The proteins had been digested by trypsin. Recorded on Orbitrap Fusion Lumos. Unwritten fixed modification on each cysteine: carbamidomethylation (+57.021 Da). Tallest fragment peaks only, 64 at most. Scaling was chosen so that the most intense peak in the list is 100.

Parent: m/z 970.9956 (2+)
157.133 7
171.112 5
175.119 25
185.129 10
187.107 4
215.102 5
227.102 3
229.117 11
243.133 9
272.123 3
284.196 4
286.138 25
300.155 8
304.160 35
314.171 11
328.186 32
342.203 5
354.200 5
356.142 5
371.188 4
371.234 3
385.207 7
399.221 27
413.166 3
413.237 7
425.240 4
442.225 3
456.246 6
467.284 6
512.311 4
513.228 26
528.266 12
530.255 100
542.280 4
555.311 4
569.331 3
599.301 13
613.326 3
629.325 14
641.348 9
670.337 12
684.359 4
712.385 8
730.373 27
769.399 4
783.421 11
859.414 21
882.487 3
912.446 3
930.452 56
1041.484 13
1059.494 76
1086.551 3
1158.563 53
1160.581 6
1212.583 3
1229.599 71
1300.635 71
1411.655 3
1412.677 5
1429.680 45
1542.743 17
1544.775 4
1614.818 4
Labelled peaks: y1 +R 175.119, y2 +E 304.160, y4 +PE 530.255, y5 +V 629.325, y6 +T 730.373, y7 +E 859.414, y8 +A 930.452, y9 +E 1059.494, y10 +V 1158.563, y11 +A 1229.599, y12 +A 1300.635, y13 +E 1429.680, b2 +LD 229.117, b3 +V 328.186, b4 +A 399.221, b5 +L 512.311, b6 +E 641.348, b7 +A 712.385, b8 +A 783.421, b9 +V 882.487, y4-NH3 513.228, y8-H2O 912.446, y9-H2O 1041.484, y11-NH3 1212.583, y13-H2O 1411.655, int(AL-CO) 157.133, int(VA) 171.112, int(AL) 185.129, int(DV-CO) 187.107, int(DV) 215.102, int(PE) 227.102, int(LE) 243.133, int(EAA) 272.123, int(VAL) 284.196, int(DVA) 286.138, int(AVE) 300.155, int(ALE) 314.171, int(PEE) 356.142, int(ALEA) 385.207, int(VALE) 413.237
Leading candidate: LDVALEAAVEAETVPEER
Match confidence: very high, 99%
Runners-up: n/a
Modified residues: none | Chemical formula: C83H137N21O32 | Precursor error: +1.4 ppm | Intensity explained: 86% | Measured neutral mass: 1939.977 Da